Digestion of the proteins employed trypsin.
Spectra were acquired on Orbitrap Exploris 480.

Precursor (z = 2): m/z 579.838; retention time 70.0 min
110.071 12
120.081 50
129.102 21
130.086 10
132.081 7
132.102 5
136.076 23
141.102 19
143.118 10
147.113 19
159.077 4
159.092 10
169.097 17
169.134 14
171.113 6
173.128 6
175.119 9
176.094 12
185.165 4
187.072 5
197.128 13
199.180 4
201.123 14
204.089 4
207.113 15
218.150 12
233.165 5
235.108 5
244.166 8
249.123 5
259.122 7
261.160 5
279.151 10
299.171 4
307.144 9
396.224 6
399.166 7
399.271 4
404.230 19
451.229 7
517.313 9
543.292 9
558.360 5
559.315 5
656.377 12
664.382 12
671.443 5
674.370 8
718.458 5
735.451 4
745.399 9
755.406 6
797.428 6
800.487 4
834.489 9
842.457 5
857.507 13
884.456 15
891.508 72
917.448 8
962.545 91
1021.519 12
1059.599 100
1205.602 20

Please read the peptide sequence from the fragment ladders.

Given a precursor m/z of 579.838 and a charge of 2+, the neutral mass equals 1157.661 Da.

y series, reading in from the C-terminus, initial value water plus a proton (19.018):
y1 147.113: +128.095 = K
y2 218.150: +71.037 = A
y3 404.230: +186.080 = W
y4 517.313: +113.083 = L/I
y5 664.382: +147.069 = F
y7 834.489: +170.107 = perhaps A + V, or G + L/I (order unknown)
y8 891.508: +57.019 = G
y9 962.545: +71.037 = A
y10 1059.599: +97.054 = P
The last y ion falls 99.07 short of MH+, which corresponds to V

Partial sequence: VPAG[170.107 Da]FLWAK. I and L are not distinguished.

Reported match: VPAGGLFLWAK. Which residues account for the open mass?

GL weighs 170.106, for the gap of 170.107.
The peptide's calculated mass is 1157.660 Da.

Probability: 99%
Assigned peaks:
imm(F): 120.081
y1-H2O: 129.102
y1-NH3: 130.086
int PA-CO: 141.102
int GL-CO: 143.118
y1: 147.113
imm(W): 159.092
int PA: 169.097
a2: 169.134
int GL: 171.113
b2: 197.128
y2-NH3: 201.123
y2: 218.150
int LF-CO: 233.165
int LF: 261.160
int AGGL: 299.171
int PAGGL: 396.224
y3: 404.230
y4: 517.313
int PAGGLF: 543.292
y5: 664.382
y7: 834.489
y8: 891.508
y9: 962.545
y10: 1059.599